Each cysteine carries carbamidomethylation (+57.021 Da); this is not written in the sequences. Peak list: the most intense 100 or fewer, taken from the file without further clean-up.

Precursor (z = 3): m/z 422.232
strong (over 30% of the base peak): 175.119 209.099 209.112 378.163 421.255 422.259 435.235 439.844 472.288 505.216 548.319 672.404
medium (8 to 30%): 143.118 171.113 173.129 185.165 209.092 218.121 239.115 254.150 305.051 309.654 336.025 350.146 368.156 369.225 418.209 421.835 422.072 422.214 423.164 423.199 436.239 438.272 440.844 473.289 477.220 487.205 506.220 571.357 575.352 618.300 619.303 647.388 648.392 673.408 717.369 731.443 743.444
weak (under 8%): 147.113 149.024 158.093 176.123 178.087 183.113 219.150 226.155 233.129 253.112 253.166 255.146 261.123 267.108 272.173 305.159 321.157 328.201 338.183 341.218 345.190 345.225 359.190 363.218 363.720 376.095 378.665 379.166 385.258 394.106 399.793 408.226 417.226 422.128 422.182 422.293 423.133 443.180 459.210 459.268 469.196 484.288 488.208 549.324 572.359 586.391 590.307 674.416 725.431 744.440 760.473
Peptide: [Formyl]-THTHIVIPYR
Conf.: 0.70
Could also be: THT[Formyl]HIVIPYR (0.15); another sequence or form (0.15)
Protein: Amyloid-beta precursor protein (App, P12023)
Protein positions: 107-116
Taxon: Mus musculus
Neutral mass: 1263.674 Da
Identified fragments (best match): 158.093 is y1-NH3 | 175.119 is y1 | 176.123 is y1 iso1 | 218.121 is y3^2 | 239.115 is a2 | 253.112 is b4^2 | 267.108 is b2 | 309.654 is b5^2 | 321.157 is y2-NH3 | 338.183 is y2 | 350.146 is b3-H2O | 359.190 is b6^2 | 368.156 is b3 | 417.226 is y3-H2O | 418.209 is y3-NH3 | 435.235 is y3 | 436.239 is y3 iso1 | 477.220 is a4 | 487.205 is b4-H2O | 488.208 is b4-H2O iso1 | 505.216 is b4 | 506.220 is b4 iso1 | 548.319 is y4 | 549.324 is y4 iso1 | 590.307 is a5 | 618.300 is b5 | 619.303 is b5 iso1 | 647.388 is y5 | 648.392 is y5 iso1 | 717.369 is b6 | 743.444 is y6-NH3 | 760.473 is y6

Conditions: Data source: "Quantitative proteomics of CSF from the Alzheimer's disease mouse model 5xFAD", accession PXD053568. Sample origin: Mus musculus. Recorded for this sample: material: cerebrospinal fluid. Digestion enzyme: trypsin. The mass spectrometer used was Q Exactive HF, with HCD as the fragmentation method.